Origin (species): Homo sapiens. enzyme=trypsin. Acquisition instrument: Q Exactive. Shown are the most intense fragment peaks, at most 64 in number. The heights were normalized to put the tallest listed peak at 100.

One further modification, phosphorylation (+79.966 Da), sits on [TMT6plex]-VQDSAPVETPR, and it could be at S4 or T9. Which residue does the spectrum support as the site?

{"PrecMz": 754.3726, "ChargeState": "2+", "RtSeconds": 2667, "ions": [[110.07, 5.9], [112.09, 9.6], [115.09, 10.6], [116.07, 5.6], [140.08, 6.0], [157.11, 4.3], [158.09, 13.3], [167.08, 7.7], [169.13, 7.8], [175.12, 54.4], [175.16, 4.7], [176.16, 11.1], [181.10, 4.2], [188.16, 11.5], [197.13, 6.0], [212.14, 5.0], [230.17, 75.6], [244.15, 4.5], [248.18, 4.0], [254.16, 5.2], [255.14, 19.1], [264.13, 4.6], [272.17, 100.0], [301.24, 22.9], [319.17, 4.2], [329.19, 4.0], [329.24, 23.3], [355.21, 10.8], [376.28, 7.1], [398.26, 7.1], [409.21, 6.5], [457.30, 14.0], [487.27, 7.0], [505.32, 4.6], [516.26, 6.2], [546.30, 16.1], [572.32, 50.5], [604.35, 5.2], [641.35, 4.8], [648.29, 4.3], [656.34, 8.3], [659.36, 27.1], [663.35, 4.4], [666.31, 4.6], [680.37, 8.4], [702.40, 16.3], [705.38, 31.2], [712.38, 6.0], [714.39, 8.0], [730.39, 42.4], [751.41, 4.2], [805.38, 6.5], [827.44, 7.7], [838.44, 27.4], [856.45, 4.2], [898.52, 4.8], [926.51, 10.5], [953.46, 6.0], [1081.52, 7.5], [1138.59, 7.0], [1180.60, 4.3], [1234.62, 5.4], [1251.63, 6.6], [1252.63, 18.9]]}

Compatible with b4 at 659.36, b5 at 730.39 and b7 at 926.51: T9. Not compatible: S4. T9 bears the modification, and the peptide is [TMT6plex]-VQDSAPVET[Phospho]PR.

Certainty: 0.99
Fragment ions:
y2	272.17
intact tag	230.17
y1	175.12
b3	572.32
b5	730.39
precursor-H3PO4 2+	705.38
y8-H3PO4	838.44
b4	659.36
b1	329.24
a1	301.24
y2-NH3	255.14
a5	702.40
b2	457.30
y1-NH3	158.09
y3-H3PO4	355.21
b7	926.51
R-NH3 immonium	112.09
y6-H3PO4	680.37
PV-CO internal	169.13
b6	827.44
y10-H3PO4	1081.52
b9-H3PO4	1138.59
y9-H3PO4	953.46
PV internal	197.13
b5-H2O	712.38
y2-H2O	254.16
a7	898.52
b4-H2O	641.35
y1-H2O	157.11
y7-H3PO4	751.41